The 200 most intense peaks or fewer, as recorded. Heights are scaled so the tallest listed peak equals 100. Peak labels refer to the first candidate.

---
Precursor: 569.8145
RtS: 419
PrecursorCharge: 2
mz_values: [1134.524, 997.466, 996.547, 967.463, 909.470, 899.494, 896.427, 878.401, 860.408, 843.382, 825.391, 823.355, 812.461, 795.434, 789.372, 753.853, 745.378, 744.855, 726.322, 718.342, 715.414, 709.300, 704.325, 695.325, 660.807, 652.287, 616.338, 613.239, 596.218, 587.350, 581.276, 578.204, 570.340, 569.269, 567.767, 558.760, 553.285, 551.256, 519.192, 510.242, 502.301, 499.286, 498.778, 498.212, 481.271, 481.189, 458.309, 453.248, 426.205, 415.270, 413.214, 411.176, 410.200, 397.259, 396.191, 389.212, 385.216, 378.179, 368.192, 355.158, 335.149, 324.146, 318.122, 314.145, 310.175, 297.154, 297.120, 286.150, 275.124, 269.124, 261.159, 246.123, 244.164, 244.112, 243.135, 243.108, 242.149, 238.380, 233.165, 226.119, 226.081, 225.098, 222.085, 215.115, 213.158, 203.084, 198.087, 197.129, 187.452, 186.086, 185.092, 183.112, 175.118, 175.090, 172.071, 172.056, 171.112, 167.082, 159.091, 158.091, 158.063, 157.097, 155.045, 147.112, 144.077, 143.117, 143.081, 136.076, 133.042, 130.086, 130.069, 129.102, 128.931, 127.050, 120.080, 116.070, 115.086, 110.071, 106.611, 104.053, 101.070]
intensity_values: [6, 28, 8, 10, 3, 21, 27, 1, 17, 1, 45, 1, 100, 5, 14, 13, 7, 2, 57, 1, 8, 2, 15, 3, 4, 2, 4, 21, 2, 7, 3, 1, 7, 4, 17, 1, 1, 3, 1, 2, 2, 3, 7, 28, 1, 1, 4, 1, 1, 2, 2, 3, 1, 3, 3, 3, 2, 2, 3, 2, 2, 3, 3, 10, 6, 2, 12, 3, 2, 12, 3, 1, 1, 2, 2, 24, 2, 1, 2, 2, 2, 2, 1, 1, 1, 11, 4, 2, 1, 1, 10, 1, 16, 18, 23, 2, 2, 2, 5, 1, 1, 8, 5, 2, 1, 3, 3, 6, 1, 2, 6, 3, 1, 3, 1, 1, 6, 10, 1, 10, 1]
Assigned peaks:
  175.118 y1
  458.309 y4
  587.350 y5
  715.414 y6
  812.461 y7
  899.494 y8
  996.547 y9
  498.778 y9(2+)
  143.081 b2
  158.091 y1-17
  795.434 y7-17
  115.086 a2
  355.158 PQE internal
  410.200 PSPQ internal
  101.070 Q immonium
ID: AAPSPQEALVR [99%]
Modified residues: none
Chemical formula: C49H83N15O16
Monoisotopic mass: 1137.6142 Da
Mass error: +0.2 ppm
Share of listed intensity explained: 23%
Precursor neutral mass: 1137.614 Da
Stretches of unproven order: A8-V10

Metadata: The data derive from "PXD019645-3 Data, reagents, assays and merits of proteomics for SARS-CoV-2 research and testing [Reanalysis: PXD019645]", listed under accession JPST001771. Sample details: material: cells. The digest was prepared with trypsin. The mass spectrometer was Orbitrap Fusion Lumos.